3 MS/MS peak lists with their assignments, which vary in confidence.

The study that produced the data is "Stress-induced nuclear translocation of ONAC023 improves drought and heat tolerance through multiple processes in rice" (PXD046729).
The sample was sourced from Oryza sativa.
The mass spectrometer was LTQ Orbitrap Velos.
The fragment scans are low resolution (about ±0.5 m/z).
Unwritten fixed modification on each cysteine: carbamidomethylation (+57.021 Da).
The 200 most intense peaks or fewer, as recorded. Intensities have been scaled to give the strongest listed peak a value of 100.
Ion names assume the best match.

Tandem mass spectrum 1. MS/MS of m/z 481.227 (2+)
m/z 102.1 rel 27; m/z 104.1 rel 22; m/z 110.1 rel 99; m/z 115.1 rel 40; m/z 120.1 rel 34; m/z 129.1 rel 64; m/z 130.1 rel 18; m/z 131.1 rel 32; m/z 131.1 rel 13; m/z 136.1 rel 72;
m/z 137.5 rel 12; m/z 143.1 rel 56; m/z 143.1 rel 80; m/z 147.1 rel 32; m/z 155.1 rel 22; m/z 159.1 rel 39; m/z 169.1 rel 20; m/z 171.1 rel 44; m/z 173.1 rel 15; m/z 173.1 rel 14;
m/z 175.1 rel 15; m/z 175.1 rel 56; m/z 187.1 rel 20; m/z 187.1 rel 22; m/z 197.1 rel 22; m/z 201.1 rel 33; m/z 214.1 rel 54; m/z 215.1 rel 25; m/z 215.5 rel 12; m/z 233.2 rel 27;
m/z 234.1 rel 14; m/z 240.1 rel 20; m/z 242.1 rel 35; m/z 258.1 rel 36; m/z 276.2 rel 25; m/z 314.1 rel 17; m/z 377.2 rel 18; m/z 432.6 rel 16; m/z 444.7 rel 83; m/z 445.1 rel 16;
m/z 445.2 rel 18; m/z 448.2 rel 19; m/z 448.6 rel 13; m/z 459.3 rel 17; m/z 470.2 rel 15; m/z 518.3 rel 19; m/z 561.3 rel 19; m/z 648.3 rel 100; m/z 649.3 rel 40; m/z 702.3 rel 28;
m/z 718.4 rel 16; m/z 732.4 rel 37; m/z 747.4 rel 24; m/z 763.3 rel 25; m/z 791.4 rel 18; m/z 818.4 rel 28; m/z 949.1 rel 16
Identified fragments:
y1 175.1
y4 648.3
y5 747.4
b3 314.1
y2-H3PO4 258.1
b2-H2O 197.1
a2 187.1
Y immonium 136.1
Best hit: TLVEYT(ph)R
Est. probability: 70%
Also possible: TLVEY(ph)TR, 30%
Positional isomers that this scan does not fully resolve.

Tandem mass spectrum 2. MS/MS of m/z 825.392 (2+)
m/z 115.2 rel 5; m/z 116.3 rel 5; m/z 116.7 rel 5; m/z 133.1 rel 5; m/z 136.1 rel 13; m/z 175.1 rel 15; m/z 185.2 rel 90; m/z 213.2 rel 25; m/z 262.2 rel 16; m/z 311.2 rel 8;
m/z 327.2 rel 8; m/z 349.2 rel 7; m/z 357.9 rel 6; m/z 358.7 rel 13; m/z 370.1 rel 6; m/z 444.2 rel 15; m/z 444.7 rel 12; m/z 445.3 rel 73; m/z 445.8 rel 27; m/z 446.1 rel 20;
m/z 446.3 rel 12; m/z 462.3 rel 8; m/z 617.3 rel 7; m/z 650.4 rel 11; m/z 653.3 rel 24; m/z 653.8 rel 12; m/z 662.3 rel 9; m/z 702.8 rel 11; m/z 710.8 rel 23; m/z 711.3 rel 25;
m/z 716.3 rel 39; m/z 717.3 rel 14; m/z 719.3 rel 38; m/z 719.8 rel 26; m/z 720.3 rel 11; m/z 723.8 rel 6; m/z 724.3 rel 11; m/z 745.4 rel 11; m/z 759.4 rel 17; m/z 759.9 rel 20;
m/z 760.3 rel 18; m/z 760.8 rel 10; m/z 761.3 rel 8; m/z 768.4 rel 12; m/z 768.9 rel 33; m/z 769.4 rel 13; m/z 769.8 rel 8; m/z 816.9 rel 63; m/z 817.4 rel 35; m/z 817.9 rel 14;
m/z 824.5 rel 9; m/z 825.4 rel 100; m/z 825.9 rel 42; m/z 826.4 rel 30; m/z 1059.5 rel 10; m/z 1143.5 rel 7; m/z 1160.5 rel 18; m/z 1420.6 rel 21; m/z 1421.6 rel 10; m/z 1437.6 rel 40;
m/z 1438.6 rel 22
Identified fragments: none
Best hit: none found

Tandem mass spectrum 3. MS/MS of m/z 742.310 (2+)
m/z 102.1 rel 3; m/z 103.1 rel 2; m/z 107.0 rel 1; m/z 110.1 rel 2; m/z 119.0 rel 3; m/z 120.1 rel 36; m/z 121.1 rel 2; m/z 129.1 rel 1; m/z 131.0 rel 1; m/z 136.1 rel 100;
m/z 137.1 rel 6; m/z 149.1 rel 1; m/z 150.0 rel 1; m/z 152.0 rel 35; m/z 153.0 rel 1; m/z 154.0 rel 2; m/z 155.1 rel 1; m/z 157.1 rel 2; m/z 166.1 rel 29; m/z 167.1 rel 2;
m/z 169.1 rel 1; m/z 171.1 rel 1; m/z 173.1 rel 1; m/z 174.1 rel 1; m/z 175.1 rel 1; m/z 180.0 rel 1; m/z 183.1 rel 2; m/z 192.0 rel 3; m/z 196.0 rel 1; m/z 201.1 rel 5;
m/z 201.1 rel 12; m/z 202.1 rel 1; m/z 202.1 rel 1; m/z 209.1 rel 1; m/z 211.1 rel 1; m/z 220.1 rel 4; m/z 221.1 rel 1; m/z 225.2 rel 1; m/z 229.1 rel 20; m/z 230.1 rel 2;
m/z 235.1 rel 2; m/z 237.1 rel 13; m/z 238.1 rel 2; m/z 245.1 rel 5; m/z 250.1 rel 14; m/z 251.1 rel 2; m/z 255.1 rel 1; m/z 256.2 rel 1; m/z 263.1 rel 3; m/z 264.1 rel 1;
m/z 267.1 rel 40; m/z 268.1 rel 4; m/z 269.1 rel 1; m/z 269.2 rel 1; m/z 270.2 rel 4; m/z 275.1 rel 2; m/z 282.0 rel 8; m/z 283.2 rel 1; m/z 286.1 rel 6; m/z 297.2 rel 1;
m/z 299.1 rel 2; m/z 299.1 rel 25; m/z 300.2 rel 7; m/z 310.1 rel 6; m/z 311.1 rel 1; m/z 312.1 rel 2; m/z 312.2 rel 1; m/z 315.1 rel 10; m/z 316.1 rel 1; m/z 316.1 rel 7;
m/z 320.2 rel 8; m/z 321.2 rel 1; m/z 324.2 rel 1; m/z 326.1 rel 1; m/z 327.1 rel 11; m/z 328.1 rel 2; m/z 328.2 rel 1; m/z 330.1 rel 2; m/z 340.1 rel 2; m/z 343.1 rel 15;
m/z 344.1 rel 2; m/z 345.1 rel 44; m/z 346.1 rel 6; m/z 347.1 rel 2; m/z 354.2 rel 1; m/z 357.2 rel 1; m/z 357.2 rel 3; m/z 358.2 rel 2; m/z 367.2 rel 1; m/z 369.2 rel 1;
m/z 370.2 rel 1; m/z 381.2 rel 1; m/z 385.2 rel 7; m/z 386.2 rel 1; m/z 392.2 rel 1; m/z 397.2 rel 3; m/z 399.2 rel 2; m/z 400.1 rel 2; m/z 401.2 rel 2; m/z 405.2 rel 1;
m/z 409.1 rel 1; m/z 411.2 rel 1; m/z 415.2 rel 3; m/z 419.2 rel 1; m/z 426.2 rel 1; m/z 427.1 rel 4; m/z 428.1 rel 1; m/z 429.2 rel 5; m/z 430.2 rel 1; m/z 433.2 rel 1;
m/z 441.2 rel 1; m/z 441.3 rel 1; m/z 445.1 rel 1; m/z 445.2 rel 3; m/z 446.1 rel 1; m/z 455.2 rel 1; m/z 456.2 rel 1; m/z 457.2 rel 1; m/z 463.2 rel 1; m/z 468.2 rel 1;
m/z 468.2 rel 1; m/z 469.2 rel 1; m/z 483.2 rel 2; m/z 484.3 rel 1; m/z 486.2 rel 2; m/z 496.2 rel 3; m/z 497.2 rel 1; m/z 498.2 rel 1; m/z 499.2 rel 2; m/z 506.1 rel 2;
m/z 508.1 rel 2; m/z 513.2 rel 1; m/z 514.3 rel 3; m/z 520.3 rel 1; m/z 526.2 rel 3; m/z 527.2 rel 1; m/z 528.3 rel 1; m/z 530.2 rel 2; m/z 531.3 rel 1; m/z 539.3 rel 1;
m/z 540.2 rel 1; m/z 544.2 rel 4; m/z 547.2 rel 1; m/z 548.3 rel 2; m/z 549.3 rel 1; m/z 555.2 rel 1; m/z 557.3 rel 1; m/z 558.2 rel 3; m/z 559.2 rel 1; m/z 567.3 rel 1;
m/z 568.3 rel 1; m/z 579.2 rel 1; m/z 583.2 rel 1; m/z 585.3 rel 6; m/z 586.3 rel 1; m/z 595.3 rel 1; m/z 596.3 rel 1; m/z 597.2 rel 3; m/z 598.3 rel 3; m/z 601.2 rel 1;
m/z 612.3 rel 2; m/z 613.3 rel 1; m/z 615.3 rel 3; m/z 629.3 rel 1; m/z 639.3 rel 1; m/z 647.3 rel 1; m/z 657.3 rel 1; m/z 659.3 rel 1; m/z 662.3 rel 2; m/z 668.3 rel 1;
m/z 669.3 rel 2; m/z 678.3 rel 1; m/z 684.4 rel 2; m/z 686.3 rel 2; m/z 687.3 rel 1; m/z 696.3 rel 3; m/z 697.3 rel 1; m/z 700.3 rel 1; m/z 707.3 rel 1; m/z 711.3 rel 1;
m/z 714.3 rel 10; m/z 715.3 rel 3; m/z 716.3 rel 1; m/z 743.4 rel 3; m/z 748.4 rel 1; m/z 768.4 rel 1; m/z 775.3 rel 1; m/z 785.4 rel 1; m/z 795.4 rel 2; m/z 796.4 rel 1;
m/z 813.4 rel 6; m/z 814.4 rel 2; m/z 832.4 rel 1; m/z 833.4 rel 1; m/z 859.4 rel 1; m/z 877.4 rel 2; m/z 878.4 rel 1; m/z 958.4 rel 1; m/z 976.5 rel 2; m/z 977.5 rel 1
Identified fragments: none
Best hit: unassigned